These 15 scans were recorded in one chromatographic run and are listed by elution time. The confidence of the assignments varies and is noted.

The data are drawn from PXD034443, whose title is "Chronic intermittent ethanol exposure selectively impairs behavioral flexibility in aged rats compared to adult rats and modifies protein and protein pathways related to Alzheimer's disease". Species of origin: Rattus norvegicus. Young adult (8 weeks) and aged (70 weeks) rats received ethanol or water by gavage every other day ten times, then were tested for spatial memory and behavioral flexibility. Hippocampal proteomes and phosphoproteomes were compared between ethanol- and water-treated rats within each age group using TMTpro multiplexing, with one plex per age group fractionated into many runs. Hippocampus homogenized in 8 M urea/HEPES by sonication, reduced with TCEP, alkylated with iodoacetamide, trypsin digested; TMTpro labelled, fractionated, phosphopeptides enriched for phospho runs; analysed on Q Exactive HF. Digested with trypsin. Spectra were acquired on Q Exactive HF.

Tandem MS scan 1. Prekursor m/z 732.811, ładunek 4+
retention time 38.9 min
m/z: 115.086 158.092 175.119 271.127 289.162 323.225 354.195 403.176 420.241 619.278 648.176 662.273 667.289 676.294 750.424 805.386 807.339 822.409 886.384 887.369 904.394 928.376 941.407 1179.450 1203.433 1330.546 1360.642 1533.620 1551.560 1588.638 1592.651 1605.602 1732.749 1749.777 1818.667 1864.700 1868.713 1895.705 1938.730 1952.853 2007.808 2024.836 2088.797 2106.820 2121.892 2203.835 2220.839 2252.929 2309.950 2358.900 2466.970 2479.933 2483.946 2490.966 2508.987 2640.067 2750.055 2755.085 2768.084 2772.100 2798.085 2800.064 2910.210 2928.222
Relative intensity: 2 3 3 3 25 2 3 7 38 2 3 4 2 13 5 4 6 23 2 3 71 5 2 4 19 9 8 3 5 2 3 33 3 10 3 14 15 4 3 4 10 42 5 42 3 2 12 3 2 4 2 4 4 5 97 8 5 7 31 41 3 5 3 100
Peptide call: [TMTpro]-DMRDPAAC[Carbamidomethyl]RPC[Carbamidomethyl]DC[Carbamidomethyl]DPMGSQDGGR
Match probability: 99%
Runners-up: nothing close
Residues whose order the peaks leave open: M2-R3, P5-A6, A7-R9, P10-D12, C13-D14, S18-D20
Labelled peaks:
- y1, 175.12
- y3, 289.16
- y6, 619.28
- y8, 807.34
- y9, 904.39
- y11, 1179.45
- y14, 1551.56
- y17, 1938.73
- y19, 2106.82
- y22, 2508.99
- b1, 420.24
- b3 2+, 354.20
- b4, 822.41
- b12, 1749.78
- b14, 2024.84
- b15, 2121.89
- b16, 2252.93
- b17, 2309.95
- b20, 2640.07
- y1-NH3, 158.09
- y9-H2O, 886.38
- y9-NH3, 887.37
- y19-H2O, 2088.80
- y20-H2O, 2203.84
- y22-H2O, 2490.97
- b4-NH3, 805.39
- b9-NH3, 1360.64
- b12-NH3, 1732.75
- b14-NH3, 2007.81
- p, 2928.22
- internal MRD, 403.18
- internal PC[Carbamidomethyl]DC[Carbamidomethyl]D, 648.18

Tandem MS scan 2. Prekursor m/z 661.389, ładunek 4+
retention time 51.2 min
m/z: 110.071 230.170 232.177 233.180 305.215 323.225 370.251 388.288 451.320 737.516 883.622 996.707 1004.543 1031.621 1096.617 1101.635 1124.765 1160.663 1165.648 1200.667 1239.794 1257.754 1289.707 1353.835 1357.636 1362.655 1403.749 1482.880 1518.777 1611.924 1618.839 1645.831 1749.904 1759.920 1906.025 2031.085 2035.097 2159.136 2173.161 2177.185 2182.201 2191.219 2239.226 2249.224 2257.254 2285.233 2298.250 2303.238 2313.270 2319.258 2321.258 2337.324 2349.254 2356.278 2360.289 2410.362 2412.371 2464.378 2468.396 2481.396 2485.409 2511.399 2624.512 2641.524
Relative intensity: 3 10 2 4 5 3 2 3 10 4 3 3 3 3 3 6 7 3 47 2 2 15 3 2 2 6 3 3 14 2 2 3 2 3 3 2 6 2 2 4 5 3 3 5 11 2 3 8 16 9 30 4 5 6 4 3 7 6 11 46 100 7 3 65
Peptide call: [TMTpro]-K[TMTpro]YMEENDQLK[TMTpro]K[TMTpro]
Match probability: 90%
Runners-up: nothing close
Residues whose order the peaks leave open: Y2-M3
Labelled peaks:
- y1, 451.32
- y2, 883.62
- y3, 996.71
- y4, 1124.77
- y5, 1239.79
- y6, 1353.84
- y7, 1482.88
- y8, 1611.92
- y10, 1906.03
- b1, 737.52
- b3, 1031.62
- b4, 1160.66
- b5, 1289.71
- b6, 1403.75
- b7, 1518.78
- b9, 1759.92
- b10 2+, 1096.62
- tag ion, 305.22

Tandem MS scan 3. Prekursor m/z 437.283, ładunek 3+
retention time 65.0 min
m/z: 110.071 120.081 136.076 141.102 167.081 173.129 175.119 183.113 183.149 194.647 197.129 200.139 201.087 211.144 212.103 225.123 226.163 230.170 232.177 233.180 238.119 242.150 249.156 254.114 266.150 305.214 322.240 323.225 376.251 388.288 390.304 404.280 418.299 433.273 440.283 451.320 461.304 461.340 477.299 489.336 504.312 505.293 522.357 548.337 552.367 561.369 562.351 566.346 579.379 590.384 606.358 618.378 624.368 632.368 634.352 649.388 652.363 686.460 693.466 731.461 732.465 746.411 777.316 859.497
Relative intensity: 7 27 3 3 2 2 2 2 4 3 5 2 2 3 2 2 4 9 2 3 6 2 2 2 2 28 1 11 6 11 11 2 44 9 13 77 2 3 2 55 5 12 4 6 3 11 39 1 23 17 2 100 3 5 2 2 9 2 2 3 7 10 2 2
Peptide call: [TMTpro]-ALELGAK[TMTpro]
Match probability: 50%
Runners-up: [TMTpro]-ALEIGAK[TMTpro] - 50%
Labelled peaks (top candidate):
- y1, 451.32
- y1 2+, 226.16
- y2, 522.36
- y3, 579.38
- b1, 376.25
- b2, 489.34
- b3, 618.38
- b4, 731.46
- y3-H2O, 561.37
- y3-NH3, 562.35
- a2, 461.34
- a3, 590.38
- internal LGA, 242.15
- tag ion, 305.21

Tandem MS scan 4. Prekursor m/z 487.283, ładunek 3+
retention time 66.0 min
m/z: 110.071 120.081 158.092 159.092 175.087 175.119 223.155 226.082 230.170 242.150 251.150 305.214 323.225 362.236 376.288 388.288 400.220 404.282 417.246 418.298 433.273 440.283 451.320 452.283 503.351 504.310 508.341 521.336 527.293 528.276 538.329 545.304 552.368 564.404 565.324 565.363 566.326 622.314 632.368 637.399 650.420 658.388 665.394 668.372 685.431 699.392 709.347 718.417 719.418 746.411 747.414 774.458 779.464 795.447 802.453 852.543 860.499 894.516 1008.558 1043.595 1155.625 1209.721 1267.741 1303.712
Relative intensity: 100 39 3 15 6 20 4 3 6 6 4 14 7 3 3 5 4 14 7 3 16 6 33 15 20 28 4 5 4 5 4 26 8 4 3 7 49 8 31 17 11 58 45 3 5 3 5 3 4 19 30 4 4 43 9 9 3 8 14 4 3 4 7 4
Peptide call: [TMTpro]-FNVHLQLER
Match probability: 99%
Runners-up: nothing close
Residues whose order the peaks leave open: L7-E8
Labelled peaks:
- y1, 175.12
- y3, 417.25
- y4, 545.30
- y5, 658.39
- y6, 795.45
- y7, 894.52
- y8, 1008.56
- b1, 452.28
- b2, 566.33
- b3, 665.39
- b4, 802.45
- b6, 1043.60
- y1-NH3, 158.09
- y3-NH3, 400.22
- y4-H2O, 527.29
- y4-NH3, 528.28
- a2, 538.33
- a3, 637.40
- a4, 774.46
- internal HL-CO, 223.16
- internal LQ, 242.15
- internal HL, 251.15
- H immonium, 110.07
- F immonium, 120.08
- tag ion, 305.21

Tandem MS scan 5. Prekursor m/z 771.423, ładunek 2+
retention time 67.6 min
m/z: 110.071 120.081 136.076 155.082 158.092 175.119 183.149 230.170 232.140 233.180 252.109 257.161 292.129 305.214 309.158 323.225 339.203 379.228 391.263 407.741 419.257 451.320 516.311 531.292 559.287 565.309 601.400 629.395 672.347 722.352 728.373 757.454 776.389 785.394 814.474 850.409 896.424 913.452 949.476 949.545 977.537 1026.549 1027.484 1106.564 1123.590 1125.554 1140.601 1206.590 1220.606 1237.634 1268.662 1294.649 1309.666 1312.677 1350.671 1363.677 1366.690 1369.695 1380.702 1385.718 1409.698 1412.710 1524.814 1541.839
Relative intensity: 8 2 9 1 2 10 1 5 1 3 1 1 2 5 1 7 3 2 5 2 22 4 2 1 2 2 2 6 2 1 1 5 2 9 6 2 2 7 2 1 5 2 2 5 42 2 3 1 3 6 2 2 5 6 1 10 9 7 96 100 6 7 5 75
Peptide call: [TMTpro]-NPLQGYYQVR
Match probability: 99%
Runners-up: nothing close
Residues whose order the peaks leave open: none
Labelled peaks:
- y1, 175.12
- y4, 565.31
- y5, 728.37
- y6, 785.39
- y7, 913.45
- y9, 1123.59
- b1, 419.26
- b2, 516.31
- b3, 629.40
- b4, 757.45
- b5, 814.47
- b6, 977.54
- b7, 1140.60
- b8, 1268.66
- y1-NH3, 158.09
- y2-NH3, 257.16
- y7-NH3, 896.42
- y9-NH3, 1106.56
- a1, 391.26
- a3, 601.40
- a6, 949.55
- p, 1541.84
- internal PLQ, 339.20
- internal PLQGY, 559.29
- internal PLQGYY, 722.35
- Y immonium, 136.08
- tag ion, 305.21

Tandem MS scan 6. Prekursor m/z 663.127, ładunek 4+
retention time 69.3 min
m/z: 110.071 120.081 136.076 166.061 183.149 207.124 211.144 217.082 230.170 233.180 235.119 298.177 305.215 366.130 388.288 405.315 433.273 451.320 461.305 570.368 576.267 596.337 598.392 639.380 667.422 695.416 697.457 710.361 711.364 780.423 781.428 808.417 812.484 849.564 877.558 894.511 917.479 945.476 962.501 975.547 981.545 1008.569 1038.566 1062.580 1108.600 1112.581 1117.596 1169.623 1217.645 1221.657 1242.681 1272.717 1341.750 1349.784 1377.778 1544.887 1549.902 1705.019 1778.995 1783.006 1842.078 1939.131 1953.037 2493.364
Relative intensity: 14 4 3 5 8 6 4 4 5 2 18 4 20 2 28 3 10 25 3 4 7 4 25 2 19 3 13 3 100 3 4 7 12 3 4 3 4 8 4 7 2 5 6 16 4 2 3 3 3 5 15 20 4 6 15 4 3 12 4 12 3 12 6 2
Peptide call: [TMTpro]-QYDPHK[TMTpro]PISYDVFK[TMTpro]
Match probability: 99%
Runners-up: nothing close
Residues whose order the peaks leave open: P7-I8
Labelled peaks:
- y1, 451.32
- y2, 598.39
- y3, 697.46
- y4, 812.48
- y5, 975.55
- y6, 1062.58
- y8, 1272.72
- y9, 1705.02
- y10, 1842.08
- y11, 1939.13
- b1, 433.27
- b2, 596.34
- b3, 711.36
- b4, 808.42
- b5, 945.48
- b6, 1377.78
- b11, 1953.04
- a4, 780.42
- a5, 917.48
- a6, 1349.78
- internal PI-CO, 183.15
- internal PH-CO, 207.12
- internal PI, 211.14
- internal PH, 235.12
- internal PIS, 298.18
- internal SYD, 366.13
- internal HK[TMTpro], 570.37
- internal PISYD, 576.27
- internal PHK[TMTpro], 667.42
- internal PHK[TMTpro]PI, 877.56
- H immonium, 110.07
- F immonium, 120.08
- Y immonium, 136.08
- tag ion, 305.22

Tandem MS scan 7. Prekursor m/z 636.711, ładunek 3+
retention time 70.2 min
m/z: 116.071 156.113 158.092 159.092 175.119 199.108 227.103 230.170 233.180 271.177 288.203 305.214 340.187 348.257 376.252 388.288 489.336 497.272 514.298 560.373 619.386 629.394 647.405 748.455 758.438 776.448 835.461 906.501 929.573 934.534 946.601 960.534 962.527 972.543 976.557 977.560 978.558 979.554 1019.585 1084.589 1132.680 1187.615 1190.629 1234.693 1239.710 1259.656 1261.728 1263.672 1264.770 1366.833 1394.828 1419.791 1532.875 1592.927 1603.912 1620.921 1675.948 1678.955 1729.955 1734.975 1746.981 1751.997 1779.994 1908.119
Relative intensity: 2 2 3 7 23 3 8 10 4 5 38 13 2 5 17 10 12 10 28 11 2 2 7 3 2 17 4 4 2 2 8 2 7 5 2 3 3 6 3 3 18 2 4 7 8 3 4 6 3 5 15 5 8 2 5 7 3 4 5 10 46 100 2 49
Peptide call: [TMTpro]-ALASEWK[TMTpro]PEIR
Match probability: 99%
Runners-up: nothing close
Residues whose order the peaks leave open: P8-E9
Labelled peaks:
- y1, 175.12
- y2, 288.20
- y4, 514.30
- y5, 946.60
- y6, 1132.68
- y7, 1261.73
- y9, 1419.79
- y10, 1532.88
- b1, 376.25
- b2, 489.34
- b3, 560.37
- b4, 647.41
- b5, 776.45
- b6, 962.53
- b7, 1394.83
- b9, 1620.92
- y1-NH3, 158.09
- y2-NH3, 271.18
- y4-NH3, 497.27
- y5-NH3, 929.57
- b4-H2O, 629.39
- b5-H2O, 758.44
- a1, 348.26
- a5, 748.46
- a6, 934.53
- a7, 1366.83
- a9, 1592.93
- p, 1908.12
- internal PE-CO, 199.11
- internal PE, 227.10
- internal PEI, 340.19
- internal WK[TMTpro], 619.39
- internal SEWK[TMTpro], 835.46
- W immonium, 159.09
- tag ion, 305.21

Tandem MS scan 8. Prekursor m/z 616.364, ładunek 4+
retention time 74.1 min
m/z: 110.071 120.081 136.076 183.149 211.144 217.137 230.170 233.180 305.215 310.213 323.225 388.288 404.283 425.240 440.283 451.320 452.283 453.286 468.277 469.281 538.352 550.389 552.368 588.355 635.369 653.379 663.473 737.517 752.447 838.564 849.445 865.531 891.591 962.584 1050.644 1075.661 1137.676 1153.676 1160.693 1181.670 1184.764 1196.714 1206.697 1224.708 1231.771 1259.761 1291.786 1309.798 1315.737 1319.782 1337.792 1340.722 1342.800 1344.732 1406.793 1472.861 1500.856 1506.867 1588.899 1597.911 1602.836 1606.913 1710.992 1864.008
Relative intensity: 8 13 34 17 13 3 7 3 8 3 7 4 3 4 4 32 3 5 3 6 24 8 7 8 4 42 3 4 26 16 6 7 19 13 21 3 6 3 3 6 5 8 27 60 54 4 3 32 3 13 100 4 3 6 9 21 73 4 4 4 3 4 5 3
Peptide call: [TMTpro]-TK[TMTpro]PDSSLYPLVDSK[TMTpro]
Match probability: 99%
Runners-up: nothing close
Residues whose order the peaks leave open: T1-K2, P3-D4
Labelled peaks:
- y1, 451.32
- y2, 538.35
- y3, 653.38
- y4, 752.45
- y5, 865.53
- y6, 962.58
- b2, 838.56
- b4, 1050.64
- b5, 1137.68
- b6, 1224.71
- b7, 1337.79
- b8, 1500.86
- b9, 1597.91
- b10, 1710.99
- y3-H2O, 635.37
- b6-H2O, 1206.70
- b7-H2O, 1319.78
- a6, 1196.71
- a7, 1309.80
- a8, 1472.86
- internal PL-CO, 183.15
- internal PL, 211.14
- internal PLV, 310.21
- internal PLVD, 425.24
- Y immonium, 136.08
- tag ion, 305.22

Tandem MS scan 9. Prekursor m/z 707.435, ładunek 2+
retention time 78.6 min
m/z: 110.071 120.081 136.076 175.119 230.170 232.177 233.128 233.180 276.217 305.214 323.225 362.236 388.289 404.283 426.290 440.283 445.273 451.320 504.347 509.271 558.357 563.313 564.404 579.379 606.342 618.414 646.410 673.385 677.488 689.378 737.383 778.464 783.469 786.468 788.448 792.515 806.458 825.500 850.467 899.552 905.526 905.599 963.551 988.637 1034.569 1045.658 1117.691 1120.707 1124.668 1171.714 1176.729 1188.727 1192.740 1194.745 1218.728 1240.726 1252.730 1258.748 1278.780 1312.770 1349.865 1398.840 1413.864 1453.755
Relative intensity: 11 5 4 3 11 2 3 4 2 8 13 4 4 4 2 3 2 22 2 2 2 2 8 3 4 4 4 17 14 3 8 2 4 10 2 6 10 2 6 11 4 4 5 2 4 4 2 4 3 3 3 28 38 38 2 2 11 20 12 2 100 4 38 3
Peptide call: [TMTpro]-GM[Oxidation]LDLLK[TMTpro]
Match probability: 90%
Runners-up: nothing close
Residues whose order the peaks leave open: none
Labelled peaks:
- y1, 451.32
- y2, 564.40
- y3, 677.49
- y4, 792.52
- y5, 905.60
- b1, 362.24
- b2, 509.27
- b4, 737.38
- b5, 850.47
- b6, 963.55
- y6-CH4SO, 988.64
- b2-CH4SO, 445.27
- b3-CH4SO, 558.36
- b4-CH4SO, 673.39
- b5-CH4SO, 786.47
- b6-CH4SO, 899.55
- p, 1413.86
- tag ion, 305.21

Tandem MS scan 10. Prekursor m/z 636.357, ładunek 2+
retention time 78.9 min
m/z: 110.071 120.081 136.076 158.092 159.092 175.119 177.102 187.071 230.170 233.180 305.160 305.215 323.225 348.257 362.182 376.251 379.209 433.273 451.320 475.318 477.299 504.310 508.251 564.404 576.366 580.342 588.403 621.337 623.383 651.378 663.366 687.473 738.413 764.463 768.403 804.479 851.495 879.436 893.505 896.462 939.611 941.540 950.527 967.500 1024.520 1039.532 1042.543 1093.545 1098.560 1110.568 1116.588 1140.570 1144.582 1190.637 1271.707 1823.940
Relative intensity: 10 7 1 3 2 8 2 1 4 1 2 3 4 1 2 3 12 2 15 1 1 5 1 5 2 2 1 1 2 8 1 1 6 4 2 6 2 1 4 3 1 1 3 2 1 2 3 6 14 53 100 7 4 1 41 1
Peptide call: [TMTpro]-AQFLEGFR
Match probability: 99%
Runners-up: nothing close
Residues whose order the peaks leave open: none
Labelled peaks:
- y1, 175.12
- y3, 379.21
- y4, 508.25
- y5, 621.34
- y6, 768.40
- y7, 896.46
- b1, 376.25
- b2, 504.31
- b3, 651.38
- b4, 764.46
- b5, 893.51
- b6, 950.53
- y1-NH3, 158.09
- y2-NH3, 305.16
- y3-NH3, 362.18
- y7-NH3, 879.44
- a1, 348.26
- a3, 623.38
- p, 1271.71
- F immonium, 120.08
- tag ion, 305.22

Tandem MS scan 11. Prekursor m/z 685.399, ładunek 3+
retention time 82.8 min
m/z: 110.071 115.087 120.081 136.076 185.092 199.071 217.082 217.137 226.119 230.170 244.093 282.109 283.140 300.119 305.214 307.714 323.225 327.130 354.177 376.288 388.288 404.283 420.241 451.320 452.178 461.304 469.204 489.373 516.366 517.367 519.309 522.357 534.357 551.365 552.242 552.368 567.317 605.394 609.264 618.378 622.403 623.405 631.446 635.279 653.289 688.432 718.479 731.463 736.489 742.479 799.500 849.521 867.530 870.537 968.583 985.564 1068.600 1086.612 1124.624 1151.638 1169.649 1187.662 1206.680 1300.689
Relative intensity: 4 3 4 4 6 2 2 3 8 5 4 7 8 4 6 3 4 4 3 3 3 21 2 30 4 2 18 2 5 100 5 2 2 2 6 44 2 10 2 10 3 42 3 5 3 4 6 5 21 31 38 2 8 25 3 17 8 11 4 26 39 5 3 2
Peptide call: [TMTpro]-VIPQGADTTMLATK[TMTpro]
Match probability: 99%
Runners-up: nothing close
Residues whose order the peaks leave open: P3-Q4
Labelled peaks:
- y1, 451.32
- y2, 552.37
- y3, 623.41
- y4, 736.49
- y5, 867.53
- y6, 968.58
- b1, 404.28
- b2, 517.37
- b4, 742.48
- b5, 799.50
- b6, 870.54
- b7, 985.56
- b8, 1086.61
- b9, 1187.66
- y2-H2O, 534.36
- y3-H2O, 605.39
- y4-H2O, 718.48
- y5-H2O, 849.52
- b8-H2O, 1068.60
- b9-H2O, 1169.65
- b10-H2O, 1300.69
- a1, 376.29
- a2, 489.37
- internal DT-H2O, 199.07
- internal DT, 217.08
- internal PQ, 226.12
- internal GAD, 244.09
- internal PQG, 283.14
- internal PQGA, 354.18
- internal PQGAD, 469.20
- tag ion, 305.21

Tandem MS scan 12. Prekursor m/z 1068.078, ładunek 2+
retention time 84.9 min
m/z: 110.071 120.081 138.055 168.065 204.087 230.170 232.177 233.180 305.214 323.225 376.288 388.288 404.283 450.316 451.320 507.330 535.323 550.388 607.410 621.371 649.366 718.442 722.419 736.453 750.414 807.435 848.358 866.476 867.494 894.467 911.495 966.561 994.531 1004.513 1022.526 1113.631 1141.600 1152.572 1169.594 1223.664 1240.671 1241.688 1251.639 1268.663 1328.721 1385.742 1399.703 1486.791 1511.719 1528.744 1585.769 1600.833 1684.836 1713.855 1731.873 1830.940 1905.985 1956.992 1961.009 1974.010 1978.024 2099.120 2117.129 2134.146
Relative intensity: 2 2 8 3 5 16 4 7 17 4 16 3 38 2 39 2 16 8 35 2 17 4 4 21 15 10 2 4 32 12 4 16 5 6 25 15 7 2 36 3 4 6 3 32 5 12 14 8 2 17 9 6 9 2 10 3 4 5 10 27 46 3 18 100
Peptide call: [TMTpro]-VMNTGSQFVMEGVK[TMTpro]
Match probability: 99%
Runners-up: nothing close
Residues whose order the peaks leave open: none
Labelled peaks:
- y1, 451.32
- y2, 550.39
- y3, 607.41
- y4, 736.45
- y5, 867.49
- y6, 966.56
- y7, 1113.63
- y8, 1241.69
- y9, 1328.72
- y10, 1385.74
- y11, 1486.79
- y12, 1600.83
- y13, 1731.87
- b1, 404.28
- b2, 535.32
- b3, 649.37
- b4, 750.41
- b5, 807.44
- b6, 894.47
- b7, 1022.53
- b8, 1169.59
- b9, 1268.66
- b10, 1399.70
- b11, 1528.74
- b12, 1585.77
- b13, 1684.84
- y4-H2O, 718.44
- y13-H2O, 1713.86
- b7-H2O, 1004.51
- b8-NH3, 1152.57
- b9-NH3, 1251.64
- b11-NH3, 1511.72
- a1, 376.29
- a2, 507.33
- a3, 621.37
- a4, 722.42
- a6, 866.48
- a7, 994.53
- a8, 1141.60
- a9, 1240.67
- F immonium, 120.08
- tag ion, 305.21

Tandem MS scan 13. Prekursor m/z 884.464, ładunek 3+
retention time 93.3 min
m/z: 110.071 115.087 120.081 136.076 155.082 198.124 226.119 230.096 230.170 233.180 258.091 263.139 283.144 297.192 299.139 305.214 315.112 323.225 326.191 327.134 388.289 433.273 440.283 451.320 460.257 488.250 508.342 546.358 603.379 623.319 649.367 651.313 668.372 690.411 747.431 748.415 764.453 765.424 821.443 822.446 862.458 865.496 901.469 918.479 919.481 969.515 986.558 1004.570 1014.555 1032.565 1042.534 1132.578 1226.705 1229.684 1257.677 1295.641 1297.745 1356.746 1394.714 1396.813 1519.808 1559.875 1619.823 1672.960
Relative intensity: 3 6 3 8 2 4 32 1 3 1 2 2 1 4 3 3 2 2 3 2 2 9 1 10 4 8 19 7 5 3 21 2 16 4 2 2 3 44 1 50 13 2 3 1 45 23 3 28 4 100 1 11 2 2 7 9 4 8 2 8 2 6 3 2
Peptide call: [TMTpro]-QLGSGDGIPQVYYFGPC[Carbamidomethyl]GK[TMTpro]
Match probability: 99%
Runners-up: nothing close
Residues whose order the peaks leave open: P9-Q10
Labelled peaks:
- y1, 451.32
- y2, 508.34
- y3, 668.37
- y4, 765.42
- y5, 822.45
- y6, 969.52
- y7, 1132.58
- y8, 1295.64
- y9, 1394.71
- y11, 1619.82
- b1, 433.27
- b2, 546.36
- b3, 603.38
- b4, 690.41
- b5, 747.43
- b6, 862.46
- b7, 919.48
- b8, 1032.57
- b10, 1257.68
- b11, 1356.75
- b12, 1519.81
- b7-H2O, 901.47
- b8-H2O, 1014.56
- a8, 1004.57
- a10, 1229.68
- internal GP, 155.08
- internal PQ-CO, 198.12
- internal PQ, 226.12
- internal PC[Carbamidomethyl]-CO, 230.10
- internal PC[Carbamidomethyl], 258.09
- internal VY, 263.14
- internal YY-CO, 299.14
- internal GPC[Carbamidomethyl], 315.11
- internal YY, 327.13
- internal PQVY, 488.25
- internal PQVYY, 651.31
- F immonium, 120.08
- Y immonium, 136.08
- tag ion, 305.21

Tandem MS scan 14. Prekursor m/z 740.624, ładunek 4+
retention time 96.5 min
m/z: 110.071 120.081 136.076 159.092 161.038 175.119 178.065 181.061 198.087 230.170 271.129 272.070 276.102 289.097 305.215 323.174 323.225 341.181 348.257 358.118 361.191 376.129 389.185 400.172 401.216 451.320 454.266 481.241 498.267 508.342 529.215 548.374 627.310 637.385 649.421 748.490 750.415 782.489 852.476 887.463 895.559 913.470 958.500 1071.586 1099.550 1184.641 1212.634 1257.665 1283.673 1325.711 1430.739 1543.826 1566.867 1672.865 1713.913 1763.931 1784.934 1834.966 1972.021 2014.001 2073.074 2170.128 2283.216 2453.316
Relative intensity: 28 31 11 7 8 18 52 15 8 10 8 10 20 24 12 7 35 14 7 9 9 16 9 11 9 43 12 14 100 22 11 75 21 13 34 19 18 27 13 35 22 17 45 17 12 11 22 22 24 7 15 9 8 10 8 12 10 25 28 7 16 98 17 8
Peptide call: [TMTpro]-C[Carbamidomethyl]QSMGLLPTHASDWLAFIEPPER
Match probability: 90%
Runners-up: nothing close
Residues whose order the peaks leave open: C1-D13, F17-I18, P21-E22
Labelled peaks:
- y1, 175.12
- y3, 401.22
- y4, 498.27
- y5, 627.31
- y7, 887.46
- y8, 958.50
- y9, 1071.59
- y10, 1257.67
- y4-NH3, 481.24
- internal SMG, 276.10
- internal SMGL, 389.19
- H immonium, 110.07
- F immonium, 120.08
- W immonium, 159.09
- tag ion, 305.22

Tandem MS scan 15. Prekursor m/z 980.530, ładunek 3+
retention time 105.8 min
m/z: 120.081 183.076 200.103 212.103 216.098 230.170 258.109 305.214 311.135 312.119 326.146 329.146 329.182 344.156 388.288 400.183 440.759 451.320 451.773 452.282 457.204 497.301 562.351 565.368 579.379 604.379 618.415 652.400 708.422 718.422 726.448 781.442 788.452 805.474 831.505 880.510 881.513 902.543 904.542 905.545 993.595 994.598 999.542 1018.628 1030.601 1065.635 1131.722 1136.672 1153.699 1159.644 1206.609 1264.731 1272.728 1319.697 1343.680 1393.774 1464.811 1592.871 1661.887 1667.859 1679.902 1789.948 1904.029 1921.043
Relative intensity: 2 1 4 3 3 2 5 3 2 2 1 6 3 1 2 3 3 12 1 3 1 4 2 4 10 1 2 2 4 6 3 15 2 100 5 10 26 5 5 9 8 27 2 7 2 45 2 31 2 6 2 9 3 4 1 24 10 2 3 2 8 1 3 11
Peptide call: [TMTpro]-WLNLAQELPNITNEDSAFQK[TMTpro]
Match probability: 90%
Runners-up: nothing close
Residues whose order the peaks leave open: W1-L2, P9-I11, T12-E14, D15-A17
Labelled peaks:
- y1, 451.32
- y2, 579.38
- y3, 726.45
- y6, 999.54
- y9, 1343.68
- y12, 1667.86
- b2, 604.38
- b3, 718.42
- b4, 831.51
- b5, 902.54
- b6, 1030.60
- b7, 1159.64
- b8, 1272.73
- y2-NH3, 562.35
- F immonium, 120.08
- tag ion, 305.21